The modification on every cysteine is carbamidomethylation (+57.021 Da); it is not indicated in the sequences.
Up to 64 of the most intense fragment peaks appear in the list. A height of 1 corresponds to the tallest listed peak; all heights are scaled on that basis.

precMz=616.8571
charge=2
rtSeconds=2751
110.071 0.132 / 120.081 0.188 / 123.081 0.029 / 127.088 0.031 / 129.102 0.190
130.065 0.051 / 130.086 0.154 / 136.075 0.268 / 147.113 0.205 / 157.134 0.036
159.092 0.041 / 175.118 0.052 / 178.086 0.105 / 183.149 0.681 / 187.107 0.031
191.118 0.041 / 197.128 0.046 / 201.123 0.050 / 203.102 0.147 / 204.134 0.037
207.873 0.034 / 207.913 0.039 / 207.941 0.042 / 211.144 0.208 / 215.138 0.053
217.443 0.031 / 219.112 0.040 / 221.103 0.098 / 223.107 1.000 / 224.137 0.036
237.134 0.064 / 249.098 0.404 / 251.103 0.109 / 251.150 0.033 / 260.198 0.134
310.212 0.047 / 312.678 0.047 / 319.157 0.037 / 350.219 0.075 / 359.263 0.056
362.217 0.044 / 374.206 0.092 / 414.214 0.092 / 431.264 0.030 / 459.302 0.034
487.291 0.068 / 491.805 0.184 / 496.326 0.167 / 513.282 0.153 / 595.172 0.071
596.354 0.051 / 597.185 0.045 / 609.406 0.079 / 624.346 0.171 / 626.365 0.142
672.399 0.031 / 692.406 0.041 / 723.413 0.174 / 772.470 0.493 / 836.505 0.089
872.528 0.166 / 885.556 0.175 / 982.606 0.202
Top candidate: SYPIYLHVLK [99%]
Molecular formula: C61H93N13O14
Calculated mass: 1231.6965 Da
Precursor error: +2.6 ppm
Share of listed intensity explained: 68%
Bond coverage: 8 of 9
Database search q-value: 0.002
Residues whose order the peaks leave open: S1-Y2
Assigned peaks:
- 110.071: immonium H
- 129.102: y(1)-H2O
- 130.086: y(1)-NH3
- 136.075: immonium Y
- 147.113: y(1)
- 183.149: int. PI-CO
- 211.144: int. PI
- 223.107: a(2)
- 237.134: int. HV
- 251.103: b(2)
- 251.150: int. LH
- 260.198: y(2)
- 350.219: int. LHV
- 359.263: y(3)
- 374.206: int. YPI
- 414.214: int. YLH
- 487.291: int. PIYL
- 491.805: y(8)++
- 496.326: y(4)
- 513.282: int. YLHV
- 609.406: y(5)
- 624.346: int. PIYLH
- 723.413: int. PIYLHV
- 772.470: y(6)
- 885.556: y(7)
- 982.606: y(8)

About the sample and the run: Cleaved with trypsin. Which instrument and fragmentation? Q Exactive and HCD.